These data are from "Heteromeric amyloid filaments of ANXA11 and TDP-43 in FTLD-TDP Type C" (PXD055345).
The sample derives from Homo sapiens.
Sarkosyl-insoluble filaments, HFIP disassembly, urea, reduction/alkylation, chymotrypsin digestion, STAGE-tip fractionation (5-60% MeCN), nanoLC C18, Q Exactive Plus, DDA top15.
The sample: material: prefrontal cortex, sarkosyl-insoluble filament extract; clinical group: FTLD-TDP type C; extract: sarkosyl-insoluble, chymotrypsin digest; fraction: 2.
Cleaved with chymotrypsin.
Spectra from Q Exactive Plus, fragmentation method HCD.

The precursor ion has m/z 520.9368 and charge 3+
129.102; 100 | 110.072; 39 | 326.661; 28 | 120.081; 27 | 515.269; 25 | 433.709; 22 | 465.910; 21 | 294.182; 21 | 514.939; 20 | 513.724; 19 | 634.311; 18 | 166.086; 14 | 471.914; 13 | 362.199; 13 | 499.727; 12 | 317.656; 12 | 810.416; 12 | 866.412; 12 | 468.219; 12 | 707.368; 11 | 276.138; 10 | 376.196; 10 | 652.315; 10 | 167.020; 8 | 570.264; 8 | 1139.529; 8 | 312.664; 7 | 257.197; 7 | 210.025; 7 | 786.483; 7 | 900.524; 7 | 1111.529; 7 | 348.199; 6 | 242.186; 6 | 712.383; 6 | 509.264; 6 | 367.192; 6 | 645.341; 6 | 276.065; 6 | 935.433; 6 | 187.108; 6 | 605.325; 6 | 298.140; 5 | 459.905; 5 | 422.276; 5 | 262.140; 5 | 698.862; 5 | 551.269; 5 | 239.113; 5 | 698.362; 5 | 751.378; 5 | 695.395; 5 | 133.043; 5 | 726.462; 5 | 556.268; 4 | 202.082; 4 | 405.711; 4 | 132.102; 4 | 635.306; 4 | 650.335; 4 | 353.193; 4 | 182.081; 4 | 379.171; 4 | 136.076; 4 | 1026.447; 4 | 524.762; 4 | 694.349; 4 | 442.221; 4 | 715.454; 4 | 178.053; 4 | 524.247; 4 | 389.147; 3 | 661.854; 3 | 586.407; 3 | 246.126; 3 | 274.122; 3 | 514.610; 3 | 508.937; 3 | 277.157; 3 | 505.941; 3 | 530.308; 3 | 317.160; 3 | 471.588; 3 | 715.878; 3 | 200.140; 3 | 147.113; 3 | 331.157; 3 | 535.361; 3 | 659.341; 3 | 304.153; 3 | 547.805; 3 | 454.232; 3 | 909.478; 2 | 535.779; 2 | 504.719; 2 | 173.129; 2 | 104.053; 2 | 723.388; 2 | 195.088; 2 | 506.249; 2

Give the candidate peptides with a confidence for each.
HRQETVDC[+57.0215]LKKF 0.99

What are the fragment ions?
mz,ion
166.086,y1
294.182,y2
422.276,y3
535.361,y4
695.395,y5
348.199,y5²⁺
810.416,y6
405.711,y6²⁺
909.478,y7
551.269,b4
276.138,b4²⁺
652.315,b5
326.661,b5²⁺
751.378,b6
376.196,b6²⁺
866.412,b7
433.709,b7²⁺
1026.447,b8
513.724,b8²⁺
1139.529,b9
570.264,b9²⁺
634.311,b10²⁺
698.362,b11²⁺
277.157,y2-NH3
317.656,b5-H2O²⁺
367.192,b6-H2O²⁺
504.719,b8-H2O²⁺
723.388,a6
1111.529,a9
514.939,precursor-H2O³⁺
242.186,internal LK
246.126,internal C[+57.0215]L-CO
257.197,internal KK
274.122,internal C[+57.0215]L
276.065,internal DC[+57.0215]
389.147,internal DC[+57.0215]L
530.308,internal C[+57.0215]LKK
110.072,immonium H
120.081,immonium F
133.043,immonium C(cam)
515.269,precursor-H2O³⁺+i
698.862,b11²⁺+i

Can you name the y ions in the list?
y1, y2, y3, y4, y5, y6 and y7.

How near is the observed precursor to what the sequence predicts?
Theory gives m/z 520.9366; the error is then +0.5 ppm.

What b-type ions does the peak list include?
b4, b5, b6, b7, b8, b9, b10 and b11.